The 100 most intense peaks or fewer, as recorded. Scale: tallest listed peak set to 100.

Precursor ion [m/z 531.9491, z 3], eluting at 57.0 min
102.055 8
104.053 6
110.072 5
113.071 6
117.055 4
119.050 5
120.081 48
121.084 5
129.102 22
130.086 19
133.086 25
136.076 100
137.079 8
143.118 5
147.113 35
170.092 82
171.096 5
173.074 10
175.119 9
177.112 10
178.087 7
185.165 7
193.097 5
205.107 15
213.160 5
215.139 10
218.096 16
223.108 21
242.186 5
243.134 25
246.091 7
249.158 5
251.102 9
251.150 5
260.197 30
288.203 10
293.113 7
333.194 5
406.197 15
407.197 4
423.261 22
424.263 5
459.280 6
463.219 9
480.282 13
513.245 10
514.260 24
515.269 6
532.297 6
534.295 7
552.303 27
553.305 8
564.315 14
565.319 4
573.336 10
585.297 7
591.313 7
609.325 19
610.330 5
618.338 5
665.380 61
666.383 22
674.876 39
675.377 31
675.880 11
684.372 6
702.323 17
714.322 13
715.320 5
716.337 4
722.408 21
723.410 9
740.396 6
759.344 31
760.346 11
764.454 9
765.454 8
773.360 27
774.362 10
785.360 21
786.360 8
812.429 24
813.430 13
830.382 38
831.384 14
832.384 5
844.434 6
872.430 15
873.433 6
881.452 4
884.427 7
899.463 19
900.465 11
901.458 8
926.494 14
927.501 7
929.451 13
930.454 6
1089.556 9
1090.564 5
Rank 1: [+57.0215]-GMLREDAVLEYLK (80%); else another sequence or form (20%)
Neutral mass: 1592.825 Da
Annotation:
mz,ion
102.06,E immonium
104.05,M immonium
129.10,y(1)-H2O
130.09,y(1)-NH3
136.08,Y immonium
137.08,Y immonium iso1
147.11,y(1)
218.10,a(2)
242.19,y(2)-H2O
246.09,b(2)
260.20,y(2)
333.19,y(5)++
406.20,int LEY
407.20,int LEY iso1
423.26,y(3)
424.26,y(3) iso1
514.26,int LRED
534.30,y(4)-H2O
552.30,y(4)
553.31,y(4) iso1
609.33,y(10)-H2O++
618.34,y(10)++
665.38,y(5)
666.38,y(5) iso1
674.88,y(11)++
675.38,y(11)++ iso1
675.88,y(11)++ iso2
740.40,y(12)++
759.34,b(6)
760.35,b(6) iso1
764.45,y(6)
765.45,y(6) iso1
830.38,b(7)
831.38,b(7) iso1
832.38,b(7) iso2
901.46,a(8)
929.45,b(8)
930.45,b(8) iso1

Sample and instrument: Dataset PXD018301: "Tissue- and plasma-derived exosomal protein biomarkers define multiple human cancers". The study's record names Homo sapiens and Mus musculus. Recorded for this sample: strain: 4T1 (breast cancer cell line); material: exosomes from cell culture supernatant; extract: sequential ultracentrifugation, tryptic digest. The digesting enzyme was trypsin. MS/MS fragmentation: HCD.